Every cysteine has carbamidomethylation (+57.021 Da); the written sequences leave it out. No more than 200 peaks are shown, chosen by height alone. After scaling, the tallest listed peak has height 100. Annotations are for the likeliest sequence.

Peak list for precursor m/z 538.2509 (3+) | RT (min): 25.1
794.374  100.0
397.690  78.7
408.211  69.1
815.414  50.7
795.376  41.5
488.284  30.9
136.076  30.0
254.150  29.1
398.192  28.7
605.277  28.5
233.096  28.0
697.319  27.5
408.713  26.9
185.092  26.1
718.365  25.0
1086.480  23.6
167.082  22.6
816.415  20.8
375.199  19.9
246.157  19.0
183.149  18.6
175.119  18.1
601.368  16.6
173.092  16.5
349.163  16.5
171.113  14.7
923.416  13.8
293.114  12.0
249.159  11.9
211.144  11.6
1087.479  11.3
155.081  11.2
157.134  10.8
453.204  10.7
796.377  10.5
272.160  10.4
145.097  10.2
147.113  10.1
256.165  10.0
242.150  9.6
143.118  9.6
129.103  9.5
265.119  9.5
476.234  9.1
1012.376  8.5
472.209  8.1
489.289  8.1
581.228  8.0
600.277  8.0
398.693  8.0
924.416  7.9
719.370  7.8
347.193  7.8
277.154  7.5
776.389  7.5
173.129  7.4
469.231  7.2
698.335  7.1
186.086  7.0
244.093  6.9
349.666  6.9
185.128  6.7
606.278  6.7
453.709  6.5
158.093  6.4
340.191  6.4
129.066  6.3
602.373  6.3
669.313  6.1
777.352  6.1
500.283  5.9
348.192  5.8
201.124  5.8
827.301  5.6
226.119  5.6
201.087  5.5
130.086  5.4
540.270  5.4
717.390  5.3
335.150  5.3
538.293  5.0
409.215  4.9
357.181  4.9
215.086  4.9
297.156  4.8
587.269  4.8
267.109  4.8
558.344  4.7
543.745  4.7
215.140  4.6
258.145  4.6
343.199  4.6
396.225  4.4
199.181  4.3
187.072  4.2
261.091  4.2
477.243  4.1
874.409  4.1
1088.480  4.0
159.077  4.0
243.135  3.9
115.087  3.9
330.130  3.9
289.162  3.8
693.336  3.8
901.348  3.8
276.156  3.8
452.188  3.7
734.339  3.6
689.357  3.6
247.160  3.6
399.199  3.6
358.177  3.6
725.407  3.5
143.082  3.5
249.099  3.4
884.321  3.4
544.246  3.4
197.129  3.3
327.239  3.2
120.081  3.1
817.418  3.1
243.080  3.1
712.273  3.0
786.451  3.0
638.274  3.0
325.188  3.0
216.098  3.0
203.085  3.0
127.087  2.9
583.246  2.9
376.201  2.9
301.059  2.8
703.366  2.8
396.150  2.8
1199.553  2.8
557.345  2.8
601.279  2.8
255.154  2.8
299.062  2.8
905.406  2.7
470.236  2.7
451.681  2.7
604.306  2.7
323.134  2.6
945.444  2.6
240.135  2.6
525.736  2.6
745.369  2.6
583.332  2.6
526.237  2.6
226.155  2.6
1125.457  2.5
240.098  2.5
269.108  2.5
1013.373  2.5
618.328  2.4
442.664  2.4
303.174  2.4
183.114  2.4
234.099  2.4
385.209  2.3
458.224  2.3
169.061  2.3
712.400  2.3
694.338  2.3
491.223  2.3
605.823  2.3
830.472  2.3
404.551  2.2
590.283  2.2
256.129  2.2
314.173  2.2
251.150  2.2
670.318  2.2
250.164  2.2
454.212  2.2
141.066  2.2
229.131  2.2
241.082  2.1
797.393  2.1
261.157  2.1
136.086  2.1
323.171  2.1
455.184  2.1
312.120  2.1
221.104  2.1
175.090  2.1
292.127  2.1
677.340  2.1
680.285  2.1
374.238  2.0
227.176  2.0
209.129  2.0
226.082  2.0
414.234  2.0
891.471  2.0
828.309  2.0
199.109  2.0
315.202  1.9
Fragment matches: a2 (158.093), b2-NH3 (169.061), y1 (175.119), b2 (186.086), y2-NH3 (229.131), y2 (246.157), y2+i (247.160), y3-NH3 (358.177), y3 (375.199), y3+i (376.201), y7-NH3^2 (385.209), b8^2 (442.664), b4 (452.188), y4 (488.284), y4+i (489.289), b5 (581.228), y5 (601.368), y5+i (602.373), b6 (712.273), y6-NH3 (712.400), y7 (786.451), b7 (827.301), b7+i (828.309), b8 (884.321), b9 (1012.376), b9+i (1013.373), b10 (1125.457)
Interpretation: GQEHEMDGQLIEAR, probability 90%
PTMs: none
Elemental formula: C65H105N21O25S
Backbone bonds with an ion: 11 of 13
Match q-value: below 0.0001
Neutral mass: 1611.731 Da
Looks chimeric with: ATVAAIYEPPQHCR, 3+, precursor 538.27. Ions: b2 (173.092), b3 (272.160), y2 (335.150), b4 (343.199), b5 (414.234), y3 (472.209), y5 (697.319), y6 (794.374), y7 (923.416), y8 (1086.480)

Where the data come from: The enzyme used for digestion was trypsin. Fragmentation was carried out by HCD.